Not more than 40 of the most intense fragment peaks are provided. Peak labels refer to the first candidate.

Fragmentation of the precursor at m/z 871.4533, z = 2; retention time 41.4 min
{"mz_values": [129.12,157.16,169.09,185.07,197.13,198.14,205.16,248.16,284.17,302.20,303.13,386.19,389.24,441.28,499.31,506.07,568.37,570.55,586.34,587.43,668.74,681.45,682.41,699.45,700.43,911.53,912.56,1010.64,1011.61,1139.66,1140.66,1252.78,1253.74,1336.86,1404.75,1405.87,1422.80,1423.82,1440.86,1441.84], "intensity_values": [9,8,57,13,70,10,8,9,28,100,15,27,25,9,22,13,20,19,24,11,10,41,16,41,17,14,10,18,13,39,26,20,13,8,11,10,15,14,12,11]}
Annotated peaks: y2 (205.16) | y3 (302.20) | y4 (389.24) | b3 (386.19) | b4 (499.31) | b5 (586.34) | b6 (699.45) | b8 (911.53) | b9 (1010.64) | b9^2 (506.07) | b10 (1139.66) | b10^2 (570.55) | b11 (1252.78) | b13 (1440.86) | y3-H2O (284.17) | b5-H2O (568.37) | b6-H2O (681.45) | b13-H2O (1422.80) | b5 13C (587.43) | b6-H2O 13C (682.41) | b6 13C (700.43) | b8 13C (912.56) | b9 13C (1011.61) | b10 13C (1140.66) | b11 13C (1253.74) | b13-H2O 13C (1423.82) | b13 13C (1441.84)
Call: TFHLSLPDVELTSPVS
Posterior probability: 99%
Next best: -
Modifications: none
Molecular formula: C79H124N18O26
Protein match: Periaxin (Prx, O55103)
Termini: one end was not made by the enzyme
Order not shown by the fragments: T1-H3, P7-D8, V15-S16

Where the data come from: Sample: Mus musculus. Conditions of this sample: strain: C57BL/6J; material: sciatic nerve myelin fraction (pooled nerves); extract: myelin isolated by sucrose gradient ultracentrifugation. The sample was digested using trypsin. Instrument and fragmentation method: Orbitrap Fusion Lumos, HCD. Fragments were measured at unit resolution, so match them within 0.5 m/z.